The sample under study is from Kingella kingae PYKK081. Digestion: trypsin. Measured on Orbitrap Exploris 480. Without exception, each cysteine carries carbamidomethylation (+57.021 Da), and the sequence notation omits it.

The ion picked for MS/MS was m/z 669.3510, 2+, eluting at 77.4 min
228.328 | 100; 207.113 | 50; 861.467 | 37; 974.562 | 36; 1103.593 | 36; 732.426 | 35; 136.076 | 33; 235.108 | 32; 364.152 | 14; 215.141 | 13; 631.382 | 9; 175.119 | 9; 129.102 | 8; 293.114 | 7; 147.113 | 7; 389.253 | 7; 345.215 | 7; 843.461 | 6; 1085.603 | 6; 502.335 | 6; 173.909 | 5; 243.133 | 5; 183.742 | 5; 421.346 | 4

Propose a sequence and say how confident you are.
AYELETELTLR [confident]

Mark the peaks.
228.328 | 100 [unknown]; 207.113 | 50 [a2]; 861.467 | 37 [y7]; 974.562 | 36 [y8]; 1103.593 | 36 [y9]; 732.426 | 35 [y6]; 136.076 | 33 [Imm-Y]; 235.108 | 32 [b2]; 364.152 | 14 [b3]; 215.141 | 13 [int. LT]; 631.382 | 9 [y5]; 175.119 | 9 [y1]; 129.102 | 8 [unknown]; 293.114 | 7 [int. YE]; 147.113 | 7 [unknown]; 389.253 | 7 [y3]; 345.215 | 7 [unknown]; 843.461 | 6 [y7-H2O]; 1085.603 | 6 [unknown]; 502.335 | 6 [y4]; 173.909 | 5 [unknown]; 243.133 | 5 [int. EL]; 183.742 | 5 [unknown]; 421.346 | 4 [unknown]

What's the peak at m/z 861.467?
That peak, m/z 861.467, is y7: the last 7 residues (ETELTLR), charge 1+.

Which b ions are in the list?
b2 and b3.

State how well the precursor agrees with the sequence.
Compared with the calculated m/z (669.3510), the error amounts to 0.0 ppm.

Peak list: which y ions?
y1, y3, y4, y5, y6, y7, y8 and y9.